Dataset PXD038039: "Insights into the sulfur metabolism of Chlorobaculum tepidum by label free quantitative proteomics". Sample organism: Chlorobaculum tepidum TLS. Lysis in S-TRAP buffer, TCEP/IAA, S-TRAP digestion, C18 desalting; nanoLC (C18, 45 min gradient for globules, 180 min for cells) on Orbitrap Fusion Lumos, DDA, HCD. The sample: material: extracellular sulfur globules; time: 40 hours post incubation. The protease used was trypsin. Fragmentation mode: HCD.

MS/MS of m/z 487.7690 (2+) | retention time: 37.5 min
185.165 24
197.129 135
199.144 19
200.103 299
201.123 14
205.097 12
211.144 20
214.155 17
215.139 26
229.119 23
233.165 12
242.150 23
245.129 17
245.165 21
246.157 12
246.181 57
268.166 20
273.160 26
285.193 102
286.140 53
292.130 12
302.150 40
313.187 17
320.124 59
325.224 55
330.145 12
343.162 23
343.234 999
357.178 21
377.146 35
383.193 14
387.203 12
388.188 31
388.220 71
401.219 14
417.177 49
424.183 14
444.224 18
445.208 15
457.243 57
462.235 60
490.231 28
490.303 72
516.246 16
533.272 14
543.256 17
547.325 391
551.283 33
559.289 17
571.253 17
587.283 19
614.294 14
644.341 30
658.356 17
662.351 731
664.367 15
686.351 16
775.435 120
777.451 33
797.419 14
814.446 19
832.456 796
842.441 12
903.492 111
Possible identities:
- AAGLDGFPVK - 0.99
Molecular formula: C45H71N11O13
Explained intensity: 85%
Bonds covered: 8 of 9
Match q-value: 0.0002
Source protein: DUF4412 domain-containing protein (CT0109, Q8KG59)
Position in protein: 196-205
Precursor neutral mass: 973.523 Da
Peak assignments: 197.13 int. PV; 200.10 b3; 201.12 int. LD-CO; 205.10 int. GF; 229.12 int. LD; 242.15 int. AGL; 245.13 int. FP; 246.18 y2; 285.19 a4; 286.14 int. GLD; 302.15 int. GFP; 313.19 b4; 320.12 int. DGF; 325.22 y3-H2O; 343.16 int. GLDG; 343.23 y3; 357.18 int. AGLD; 388.22 y7++; 401.22 int. GFPV; 417.18 int. DGFP; 490.30 y4; 547.33 y5; 614.29 b7-H2O; 644.34 y6-H2O; 662.35 y6; 775.44 y7; 814.45 y8-H2O; 832.46 y8; 903.49 y9